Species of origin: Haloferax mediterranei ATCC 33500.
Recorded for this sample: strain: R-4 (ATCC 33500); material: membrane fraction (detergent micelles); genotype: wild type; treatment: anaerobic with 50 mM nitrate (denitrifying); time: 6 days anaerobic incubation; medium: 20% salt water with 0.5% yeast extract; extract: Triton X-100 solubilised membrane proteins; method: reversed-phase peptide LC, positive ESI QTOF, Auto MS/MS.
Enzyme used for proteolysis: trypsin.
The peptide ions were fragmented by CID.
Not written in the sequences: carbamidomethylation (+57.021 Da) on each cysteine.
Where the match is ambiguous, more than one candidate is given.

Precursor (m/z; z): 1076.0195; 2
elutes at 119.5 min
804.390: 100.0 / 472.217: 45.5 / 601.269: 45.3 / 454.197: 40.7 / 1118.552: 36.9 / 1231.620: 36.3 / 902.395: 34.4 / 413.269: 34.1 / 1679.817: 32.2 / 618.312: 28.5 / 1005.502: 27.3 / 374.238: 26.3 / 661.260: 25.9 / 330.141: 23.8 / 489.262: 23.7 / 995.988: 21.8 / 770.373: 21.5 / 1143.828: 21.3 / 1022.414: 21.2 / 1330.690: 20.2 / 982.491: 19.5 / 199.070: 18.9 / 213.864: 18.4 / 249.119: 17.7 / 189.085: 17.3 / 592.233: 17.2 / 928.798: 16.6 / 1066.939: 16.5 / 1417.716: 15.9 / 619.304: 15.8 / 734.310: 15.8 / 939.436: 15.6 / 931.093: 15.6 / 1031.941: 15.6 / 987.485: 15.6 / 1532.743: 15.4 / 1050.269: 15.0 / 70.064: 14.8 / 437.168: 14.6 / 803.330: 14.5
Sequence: (carb)-VNNTFDSVLNTVWEDNLK, probability 85%
Chemical formula: C94H143N25O33 | Calculated monoisotopic mass: 2150.0280 Da | Mass error: -1.7 ppm | Intensity explained: 61% | Residues the ladder does not order: V1-T4, N10-V12, N16-K18
Identified fragments:
330.141  internal-NNT
374.238  y_3
454.197  b_4-H2O
472.217  b_4
489.262  y_4
601.269  b_5-H2O
618.312  y_5
734.310  b_6
803.330  b_7-H2O
804.390  y_6
902.395  b_8-H2O
939.436  y_16-NH3++
987.485  y_8-NH3
995.988  y_17-H2O++
1118.552  y_9
1231.620  y_10
1330.690  y_11
1417.716  y_12
1532.743  y_13
1679.817  y_14